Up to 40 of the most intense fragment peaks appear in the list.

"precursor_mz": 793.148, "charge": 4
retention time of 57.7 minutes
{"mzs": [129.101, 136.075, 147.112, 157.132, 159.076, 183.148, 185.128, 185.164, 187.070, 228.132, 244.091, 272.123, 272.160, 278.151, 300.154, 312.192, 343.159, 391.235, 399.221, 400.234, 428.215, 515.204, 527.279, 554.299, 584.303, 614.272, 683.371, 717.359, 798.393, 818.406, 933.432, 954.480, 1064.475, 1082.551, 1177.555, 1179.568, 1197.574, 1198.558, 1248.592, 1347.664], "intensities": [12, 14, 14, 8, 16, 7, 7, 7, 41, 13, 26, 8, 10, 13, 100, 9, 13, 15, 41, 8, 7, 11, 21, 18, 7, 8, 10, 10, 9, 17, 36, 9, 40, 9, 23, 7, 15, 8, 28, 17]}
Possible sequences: {"DALVQPLTSQGVDGVQDVVALMDTYYLMK": 0.99}
Modified residues: none; Formula: C140H225N33O46S2; Calculated mass: 3168.5723 Da; Matched intensity: 83%; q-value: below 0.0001
Assigned peaks: 129.101 is y1-H2O, 136.075 is imm(Y), 147.112 is y1, 157.132 is AL-CO internal, 159.076 is a2, 185.128 is AL internal, 187.070 is b2, 228.132 is VQ internal, 244.091 is QD internal, 272.123 is GVD internal, 272.160 is a3, 278.151 is y2, 300.154 is b3, 312.192 is PLT internal, 343.159 is VQD internal, 391.235 is y3, 399.221 is b4, 527.279 is b5, 554.299 is y4, 584.303 is PLTSQG internal, 717.359 is y5, 818.406 is y6, 933.432 is y7, 1064.475 is y8, 1177.555 is y9, 1248.592 is y10, 1347.664 is y11

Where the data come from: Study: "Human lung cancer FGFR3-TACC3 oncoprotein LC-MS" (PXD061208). Taxonomy: Homo sapiens. The study looks for interaction partners that may mediate oncogenesis driven by the FGFR3-TACC3 fusion in lung cancer. FLAG immunoprecipitates from A549 cells expressing FGFR3 or one of two FGFR3-TACC3 fusion variants (FTS, FTL) were analysed by label-free quantitative proteomics. Recorded for this sample: strain: A549; material: cell lysate immunoprecipitate; extract: anti-FLAG immunoprecipitation. Proteins were subjected to digestion with trypsin. Fragmentation: HCD; instrument: Orbitrap Exploris 480.